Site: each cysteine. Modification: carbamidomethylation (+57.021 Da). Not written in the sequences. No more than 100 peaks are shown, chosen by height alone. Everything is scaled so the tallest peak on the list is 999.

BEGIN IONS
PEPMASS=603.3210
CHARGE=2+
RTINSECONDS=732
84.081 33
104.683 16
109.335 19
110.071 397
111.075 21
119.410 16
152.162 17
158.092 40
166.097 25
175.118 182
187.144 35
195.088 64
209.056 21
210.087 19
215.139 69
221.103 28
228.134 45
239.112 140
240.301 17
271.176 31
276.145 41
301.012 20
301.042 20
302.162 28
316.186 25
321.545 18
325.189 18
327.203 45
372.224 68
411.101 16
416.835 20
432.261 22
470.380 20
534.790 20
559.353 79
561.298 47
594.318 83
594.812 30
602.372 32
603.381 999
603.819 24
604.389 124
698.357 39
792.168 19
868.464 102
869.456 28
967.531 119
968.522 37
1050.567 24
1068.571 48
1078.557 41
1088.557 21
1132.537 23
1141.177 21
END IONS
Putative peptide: HTVGLHEASVR
Estimated confidence: very high, 99%
Next best: none
Modifications: none; Molecular formula: C51H84N18O16; Bond coverage: 7 of 10; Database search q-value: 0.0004; Protein: Bifunctional uridylyltransferase/uridylyl-removing enzyme (glnD, A0A0K2GAR8); Taxon: Nitrospira moscoviensis
Peak annotations:
- 110.071: imm(H)
- 175.118: y1
- 239.112: b2
- 967.531: y9
- 868.464: y8
- 594.318: prec-H2O²⁺
- 1068.571: y10
- 561.298: y5
- 158.092: y1-NH3
- 698.357: y6
- 594.812: prec-NH3²⁺
- 221.103: b2-H2O
- 1050.567: y10-H2O
- 432.261: y4
- 111.075: imm(H) 13C
- 534.790: y10²⁺

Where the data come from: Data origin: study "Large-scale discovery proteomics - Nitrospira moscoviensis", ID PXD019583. The origin of the sample is Nitrospira moscoviensis. Conditions of this sample: run type: fraction series; strain: M-1; genome: NZ_CP011801.1; material: cells; medium: NOB mineral salts medium with nitrite; setting: membrane bioreactor, steady state; extract: soluble protein fraction, high pH reversed-phase fractionated; fraction: high pH fraction 3. The proteins were cleaved with trypsin. Recorded on Q Exactive.